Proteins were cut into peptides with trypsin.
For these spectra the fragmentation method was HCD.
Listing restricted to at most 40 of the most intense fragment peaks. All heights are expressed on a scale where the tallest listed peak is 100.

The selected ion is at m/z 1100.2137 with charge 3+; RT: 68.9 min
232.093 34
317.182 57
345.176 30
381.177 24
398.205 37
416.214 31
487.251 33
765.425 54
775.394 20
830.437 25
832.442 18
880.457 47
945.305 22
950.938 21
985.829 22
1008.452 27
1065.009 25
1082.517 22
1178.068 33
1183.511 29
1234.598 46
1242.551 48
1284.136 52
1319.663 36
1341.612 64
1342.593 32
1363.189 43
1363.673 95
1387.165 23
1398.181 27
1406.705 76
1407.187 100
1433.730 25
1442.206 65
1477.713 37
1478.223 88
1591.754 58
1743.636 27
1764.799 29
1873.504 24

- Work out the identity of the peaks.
  - y_7, 765.425
- y_8, 880.457
- y_10, 1082.517
- y_11, 1242.551
- y_12, 1341.612
- y_14, 1591.754
- y_17++, 950.938
- y_21++, 1178.068
- y_22++, 1234.598
- y_23++, 1284.136
- y_24++, 1319.663
- y_25++, 1363.189
- y_26++, 1406.705
- y_27++, 1442.206
- y_28++, 1477.713
- b_3, 232.093
- b_4, 345.176
- b_5, 416.214
- b_6, 487.251
- y_26-NH3++, 1398.181
- b_5-H2O, 398.205
- a_4, 317.182
- y_28++ iso1, 1478.223

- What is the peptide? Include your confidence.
  SSGLAASSAVINLLNHGDHIVC(+57.02)SDDVYGGTIR - secure, 99%